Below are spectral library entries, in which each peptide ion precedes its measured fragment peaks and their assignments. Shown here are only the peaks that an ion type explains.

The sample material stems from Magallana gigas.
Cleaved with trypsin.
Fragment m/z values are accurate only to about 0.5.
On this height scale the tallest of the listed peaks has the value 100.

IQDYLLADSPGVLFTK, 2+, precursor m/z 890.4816
(357.3,7) b3
(395.3,11) y3
(503.2,6) b4-NH3
(508.3,27) y4
(520.3,9) b4
(605.3,6) a5
(616.3,6) b5-NH3
(633.3,20) b5
(746.4,24) b6
(747.4,9) b6 iso1
(761.5,52) y7
(762.5,13) y7 iso1
(817.4,24) b7
(818.5,7) b7 iso1
(848.5,54) y8
(849.5,12) y8 iso1
(881.7,9) p-H2O^2+
(932.5,15) b8
(933.4,6) b8 iso1
(963.5,67) y9
(964.5,22) y9 iso1
(1001.4,7) b9-H2O
(1016.5,8) y10-H2O
(1019.5,20) b9
(1020.4,8) b9 iso1
(1034.5,100) y10
(1035.5,29) y10 iso1
(1129.5,7) y11-H2O
(1147.6,66) y11
(1148.6,20) y11 iso1
(1260.7,18) y12
(1261.7,5) y12 iso1
(1272.6,24) b12
(1273.6,10) b12 iso1
(1385.7,15) b13
(1386.7,6) b13 iso1
(1423.8,7) y13
(1532.7,8) b14
(1533.8,7) b14 iso1
(1538.8,16) y14
(1539.8,5) y14 iso1
Certainty: confident

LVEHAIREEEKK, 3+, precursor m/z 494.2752
(185.2,9) a2
(213.2,6) b2
(275.3,5) y2
(417.7,10) y10-H2O^3+
(456.9,8) y11^3+
(474.7,3) b8^2+
(479.4,4) b4
(539.3,3) b9^2+
(561.6,10) y9-H2O^2+ or y9-NH3^2+
(570.6,20) y9^2+
(604.0,33) b10^2+
(626.1,31) y10-H2O^2+
(635.1,100) y10^2+
(668.1,34) b11^2+
(684.6,14) y11^2+
Certainty: confident